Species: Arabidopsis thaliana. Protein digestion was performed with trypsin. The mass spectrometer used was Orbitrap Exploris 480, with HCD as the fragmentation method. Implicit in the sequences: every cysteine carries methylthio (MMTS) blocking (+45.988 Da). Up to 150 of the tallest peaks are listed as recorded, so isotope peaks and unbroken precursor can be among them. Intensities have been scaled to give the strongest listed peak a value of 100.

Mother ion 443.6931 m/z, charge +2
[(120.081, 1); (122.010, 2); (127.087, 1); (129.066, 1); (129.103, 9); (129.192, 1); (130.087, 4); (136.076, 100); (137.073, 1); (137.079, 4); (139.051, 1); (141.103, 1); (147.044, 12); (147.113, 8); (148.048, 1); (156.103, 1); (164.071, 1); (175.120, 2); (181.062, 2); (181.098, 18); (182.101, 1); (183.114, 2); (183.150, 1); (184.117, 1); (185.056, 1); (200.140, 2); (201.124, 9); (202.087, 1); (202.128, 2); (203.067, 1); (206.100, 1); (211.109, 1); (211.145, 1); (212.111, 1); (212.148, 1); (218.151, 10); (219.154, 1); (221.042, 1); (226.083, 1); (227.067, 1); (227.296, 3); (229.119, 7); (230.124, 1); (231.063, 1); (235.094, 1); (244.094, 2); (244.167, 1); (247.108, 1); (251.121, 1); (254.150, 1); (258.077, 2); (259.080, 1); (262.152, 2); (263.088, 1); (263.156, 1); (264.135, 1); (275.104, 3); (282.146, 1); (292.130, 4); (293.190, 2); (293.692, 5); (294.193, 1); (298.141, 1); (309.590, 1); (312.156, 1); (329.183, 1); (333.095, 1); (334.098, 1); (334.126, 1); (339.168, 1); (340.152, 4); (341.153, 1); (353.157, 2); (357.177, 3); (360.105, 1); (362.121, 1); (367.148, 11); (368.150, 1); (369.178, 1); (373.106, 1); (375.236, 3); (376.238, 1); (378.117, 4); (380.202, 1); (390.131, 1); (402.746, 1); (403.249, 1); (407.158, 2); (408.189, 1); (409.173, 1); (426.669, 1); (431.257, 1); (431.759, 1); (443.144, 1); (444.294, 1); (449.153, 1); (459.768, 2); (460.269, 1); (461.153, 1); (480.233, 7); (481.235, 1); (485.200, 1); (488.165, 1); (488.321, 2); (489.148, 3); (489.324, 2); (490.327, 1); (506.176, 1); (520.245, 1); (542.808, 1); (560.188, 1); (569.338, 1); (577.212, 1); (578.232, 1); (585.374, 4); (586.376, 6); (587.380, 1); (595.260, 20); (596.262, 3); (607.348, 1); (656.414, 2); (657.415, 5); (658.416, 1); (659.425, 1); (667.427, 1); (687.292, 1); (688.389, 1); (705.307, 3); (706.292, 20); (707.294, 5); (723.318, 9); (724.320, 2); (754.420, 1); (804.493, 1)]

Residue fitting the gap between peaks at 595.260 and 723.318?
Difference 128.058, in line with glutamine (Q) (residue mass 128.059).

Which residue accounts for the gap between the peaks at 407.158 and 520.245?
The match is leucine or isoleucine (L/I): gap 113.087, residue mass 113.084.

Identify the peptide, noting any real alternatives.
1. YQDLCAK - 99%

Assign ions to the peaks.
129.103 y1-H2O | 130.087 y1-NH3 | 136.076 imm(Y) | 137.079 imm(Y) iso1 | 147.113 y1 | 200.140 y2-H2O | 201.124 y2-NH3 | 202.128 y2-NH3 iso1 | 218.151 y2 | 219.154 y2 iso1 | 221.042 internal-CA | 229.119 internal-DL | 230.124 internal-DL iso1 | 235.094 internal-LC-CO | 244.094 internal-QD | 263.088 internal-LC | 264.135 a2 | 275.104 b2-NH3 | 292.130 b2 | 334.126 internal-LCA | 353.157 y6-H2O^2 | 357.177 internal-QDL | 367.148 y3 | 368.150 y3 iso1 | 378.117 internal-DLC | 390.131 b3-NH3 | 407.158 b3 | 449.153 internal-DLCA | 480.233 y4 | 481.235 y4 iso1 | 506.176 internal-QDLC | 520.245 b4 | 578.232 y5-NH3 | 595.260 y5 | 596.262 y5 iso1 | 705.307 y6-H2O | 706.292 y6-NH3 | 707.294 y6-NH3 iso1 | 723.318 y6 | 724.320 y6 iso1

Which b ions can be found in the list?
b2, b3 and b4.